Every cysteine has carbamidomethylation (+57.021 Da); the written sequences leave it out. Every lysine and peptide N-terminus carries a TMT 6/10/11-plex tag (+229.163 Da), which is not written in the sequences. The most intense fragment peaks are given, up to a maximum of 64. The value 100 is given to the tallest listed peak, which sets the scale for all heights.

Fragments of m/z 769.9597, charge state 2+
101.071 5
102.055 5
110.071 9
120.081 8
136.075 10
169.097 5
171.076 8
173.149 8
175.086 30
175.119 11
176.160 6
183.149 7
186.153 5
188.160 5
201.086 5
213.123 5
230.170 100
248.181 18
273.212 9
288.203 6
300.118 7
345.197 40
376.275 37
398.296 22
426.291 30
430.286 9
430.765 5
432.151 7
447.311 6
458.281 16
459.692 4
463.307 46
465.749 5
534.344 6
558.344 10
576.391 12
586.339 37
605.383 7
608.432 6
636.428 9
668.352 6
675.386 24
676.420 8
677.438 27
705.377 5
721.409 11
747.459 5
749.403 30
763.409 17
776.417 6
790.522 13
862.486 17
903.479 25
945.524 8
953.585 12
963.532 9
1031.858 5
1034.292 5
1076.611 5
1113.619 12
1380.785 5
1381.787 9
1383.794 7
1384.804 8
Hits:
  DLQYITISK: 0.99
Explained intensity: 53% | Bond coverage: 8 of 8 | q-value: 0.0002 | Observed mass: 1537.905 Da | Residues the ladder does not order: none
Peak annotations: {"imm. Q": 101.071, "imm. Y": 136.075, "whole tag": 230.170, "b1": 345.197, "y1": 376.275, "a2": 430.286, "b2": 458.281, "y2": 463.307, "a3": 558.344, "y3": 576.391, "b3": 586.339, "y4": 677.438, "a4": 721.409, "b4": 749.403, "y5": 790.522, "b5": 862.486, "b6-18": 945.524, "y6": 953.585, "b6": 963.532, "b7": 1076.611}

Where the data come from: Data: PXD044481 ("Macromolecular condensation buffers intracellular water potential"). Origin (species): Mus musculus. Sample conditions: material: primary lung fibroblasts; tmt channels: control, hypoosmotic, hyperosmotic, low temperature, high temperature (duplicates) mixed in one run. The enzyme used for digestion was trypsin. Spectra were acquired by HCD fragmentation; the instrument was Q Exactive.